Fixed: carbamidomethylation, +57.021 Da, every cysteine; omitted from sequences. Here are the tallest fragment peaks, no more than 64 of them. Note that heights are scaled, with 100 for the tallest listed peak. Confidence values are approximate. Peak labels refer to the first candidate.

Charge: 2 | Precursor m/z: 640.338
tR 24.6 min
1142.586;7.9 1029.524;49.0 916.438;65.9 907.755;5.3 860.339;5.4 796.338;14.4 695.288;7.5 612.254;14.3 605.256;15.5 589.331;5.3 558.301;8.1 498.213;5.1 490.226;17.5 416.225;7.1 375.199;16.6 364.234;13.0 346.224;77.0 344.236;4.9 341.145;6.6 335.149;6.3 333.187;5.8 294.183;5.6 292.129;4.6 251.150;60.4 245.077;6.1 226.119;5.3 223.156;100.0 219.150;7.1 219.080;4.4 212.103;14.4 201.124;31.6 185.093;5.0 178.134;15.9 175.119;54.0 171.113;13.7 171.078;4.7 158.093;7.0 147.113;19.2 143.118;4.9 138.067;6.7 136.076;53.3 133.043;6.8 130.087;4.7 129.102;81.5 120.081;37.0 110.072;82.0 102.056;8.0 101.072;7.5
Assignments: 175.119 (y1); 375.199 (y3); 490.226 (y4); 605.256 (y5); 916.438 (y8); 1029.524 (y9); 251.150 (b2); 364.234 (b3); 158.093 (y1-NH3); 346.224 (b3-H2O); 223.156 (a2); 102.056 (immonium E); 110.072 (immonium H)
Peptide: HILPLTDDAER [99%]
Mods: none | Calculated mass: 1278.6568 Da | Share of listed intensity explained: 56% | Bond coverage: 6 of 10 | Source protein: Integrin beta-6 (Itgb6, Q9Z0T9) | Protein's organism: Mus musculus | Neutral mass: 1278.661 Da | Order taken from the database: H1-I2, P4-T6, A9-E10

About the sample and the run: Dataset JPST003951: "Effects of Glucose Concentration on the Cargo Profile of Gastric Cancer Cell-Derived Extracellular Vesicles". Taxon: Mus musculus. Proteins were digested with trypsin. Spectrometer: Q Exactive.